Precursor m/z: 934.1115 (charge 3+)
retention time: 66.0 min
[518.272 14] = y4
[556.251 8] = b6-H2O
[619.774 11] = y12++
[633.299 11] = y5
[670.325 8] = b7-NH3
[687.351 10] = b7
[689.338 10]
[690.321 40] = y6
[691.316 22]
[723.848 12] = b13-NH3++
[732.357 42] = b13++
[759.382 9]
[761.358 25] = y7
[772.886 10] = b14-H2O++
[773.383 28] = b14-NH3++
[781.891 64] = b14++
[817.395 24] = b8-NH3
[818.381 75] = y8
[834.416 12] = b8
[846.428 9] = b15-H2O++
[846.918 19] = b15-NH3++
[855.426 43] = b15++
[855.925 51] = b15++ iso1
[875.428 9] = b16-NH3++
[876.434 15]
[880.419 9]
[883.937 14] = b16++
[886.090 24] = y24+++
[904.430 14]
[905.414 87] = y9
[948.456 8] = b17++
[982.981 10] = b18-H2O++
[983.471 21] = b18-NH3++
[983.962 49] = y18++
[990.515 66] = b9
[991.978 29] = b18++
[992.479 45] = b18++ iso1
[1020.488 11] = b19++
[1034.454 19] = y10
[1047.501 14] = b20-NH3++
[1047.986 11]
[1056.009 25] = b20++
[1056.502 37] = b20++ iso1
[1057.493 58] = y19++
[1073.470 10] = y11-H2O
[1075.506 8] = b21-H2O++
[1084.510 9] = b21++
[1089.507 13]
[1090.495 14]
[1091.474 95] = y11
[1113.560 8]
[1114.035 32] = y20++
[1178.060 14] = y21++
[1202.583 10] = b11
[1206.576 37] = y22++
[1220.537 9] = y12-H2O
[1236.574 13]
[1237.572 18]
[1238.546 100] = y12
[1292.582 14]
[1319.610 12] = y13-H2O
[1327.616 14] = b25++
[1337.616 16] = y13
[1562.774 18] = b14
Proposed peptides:
1. SGPFGQIFRPDNFVFGQ(+0.98)SGAGN(+0.98)NWAK [0.90]
2. SGPFGQIFRPDNFVFGQ(+0.98)SGAGNN(+0.98)WAK [0.05]
Too few site-determining ions to place the modification firmly.
Modifications: deamidation on Q17 and deamidation on N22; Chemical formula: C128H178N34O38; Mass error: +3.0 ppm; Intensity explained: 89%; Backbone bonds with an ion: 19 of 25; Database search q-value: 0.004; Order not fixed by the main ion series: S1-G2, P3-F4, P10-D11, N12-F13, N23-A25

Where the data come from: The sample was obtained from Homo sapiens. Experimental condition: material: cerebral cortex; time: adult. Proteins were digested with trypsin. Precursors were fragmented using CID; instrument: LTQ Orbitrap Velos.